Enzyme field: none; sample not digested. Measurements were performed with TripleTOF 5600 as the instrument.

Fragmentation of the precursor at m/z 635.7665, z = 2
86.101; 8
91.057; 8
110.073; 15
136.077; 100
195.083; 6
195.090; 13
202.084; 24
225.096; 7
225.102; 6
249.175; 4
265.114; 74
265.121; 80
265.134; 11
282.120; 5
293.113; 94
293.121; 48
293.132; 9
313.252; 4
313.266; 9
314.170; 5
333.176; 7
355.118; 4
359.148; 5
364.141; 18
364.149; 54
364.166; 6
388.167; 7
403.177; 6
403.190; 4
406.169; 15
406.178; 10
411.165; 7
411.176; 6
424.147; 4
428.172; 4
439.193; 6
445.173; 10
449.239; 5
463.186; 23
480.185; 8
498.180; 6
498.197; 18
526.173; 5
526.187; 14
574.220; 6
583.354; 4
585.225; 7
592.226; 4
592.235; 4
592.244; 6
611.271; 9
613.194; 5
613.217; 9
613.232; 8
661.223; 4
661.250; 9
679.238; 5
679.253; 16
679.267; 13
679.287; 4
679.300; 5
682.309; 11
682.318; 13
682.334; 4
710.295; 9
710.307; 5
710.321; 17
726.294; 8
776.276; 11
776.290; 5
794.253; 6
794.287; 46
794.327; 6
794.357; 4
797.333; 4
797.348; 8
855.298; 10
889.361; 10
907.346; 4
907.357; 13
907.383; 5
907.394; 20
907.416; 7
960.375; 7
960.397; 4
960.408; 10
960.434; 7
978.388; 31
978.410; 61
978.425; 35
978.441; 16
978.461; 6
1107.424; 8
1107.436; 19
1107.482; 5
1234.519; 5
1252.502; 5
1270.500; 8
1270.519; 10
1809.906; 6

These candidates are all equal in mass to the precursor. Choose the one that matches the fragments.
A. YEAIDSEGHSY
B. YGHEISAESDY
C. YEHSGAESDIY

It is A, YEAIDSEGHSY.

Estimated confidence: 99%
Fragment matches:
* 406.169 = y3
* 463.186 = y4
* 592.235 = y5
* 679.267 = y6
* 794.287 = y7
* 907.383 = y8
* 978.410 = y9
* 1107.436 = y10
* 293.113 = b2
* 364.149 = b3
* 679.287 = b6
* 388.167 = y3-H2O
* 445.173 = y4-H2O
* 574.220 = y5-H2O
* 661.250 = y6-H2O
* 776.290 = y7-H2O
* 889.361 = y8-H2O
* 960.408 = y9-H2O
* 265.121 = a2
* 1270.519 = p
* 225.096 = HS internal
* 282.120 = GHS internal
* 314.170 = EAI internal
* 110.073 = immonium H
* 136.077 = immonium Y